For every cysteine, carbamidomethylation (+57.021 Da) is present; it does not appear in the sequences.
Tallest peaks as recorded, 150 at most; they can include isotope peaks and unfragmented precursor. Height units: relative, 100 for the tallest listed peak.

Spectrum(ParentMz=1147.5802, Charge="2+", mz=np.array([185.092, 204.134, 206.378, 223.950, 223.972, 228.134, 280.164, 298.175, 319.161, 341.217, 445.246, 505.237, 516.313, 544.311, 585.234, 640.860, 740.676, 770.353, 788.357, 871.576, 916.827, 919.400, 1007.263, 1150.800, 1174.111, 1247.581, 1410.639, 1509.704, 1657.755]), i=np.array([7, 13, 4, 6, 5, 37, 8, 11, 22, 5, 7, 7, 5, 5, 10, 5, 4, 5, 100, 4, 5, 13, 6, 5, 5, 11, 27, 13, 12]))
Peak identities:
204.13,y2
319.16,y3
505.24,y4
788.36,y7
919.40,y8
1247.58,y12
1410.64,y13
1509.70,y14
228.13,b2
341.22,b3
770.35,y7-H2O
185.09,int. PS
280.16,int. LPS-H2O
298.18,int. LPS
445.25,int. PSIF
544.31,int. PSIFV
585.23,int. PGEWN[Deamidated]
Suggested sequence: LNLPSIFVYGGTIMPGEWN[Deamidated]GK [confident]
Modifications: deamidation on N19 | Mass error: +0.2 ppm | Share of listed intensity explained: 82% | Bond coverage: 10 of 20 | Protein match: Dihydroxy-acid dehydratase (ilvD, A0A060HN71) | Order not shown by the fragments: L1-N2, P4-F7, G10-I13, P15-E17, G20-K21

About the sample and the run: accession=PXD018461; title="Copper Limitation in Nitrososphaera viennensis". Taxon: Nitrososphaera viennensis EN76. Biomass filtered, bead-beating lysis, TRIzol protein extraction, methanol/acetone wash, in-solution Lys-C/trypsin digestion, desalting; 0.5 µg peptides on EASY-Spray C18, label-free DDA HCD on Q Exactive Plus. Recorded for this sample: strain: EN76; material: cells; treatment: copper limitation (TETA chelator); time: 13 days; extract: TRIzol protein extract. Cleaved with trypsin. The data come from Q Exactive Plus. Where isotope peaks gave a fragment's charge, it was converted to its singly charged m/z.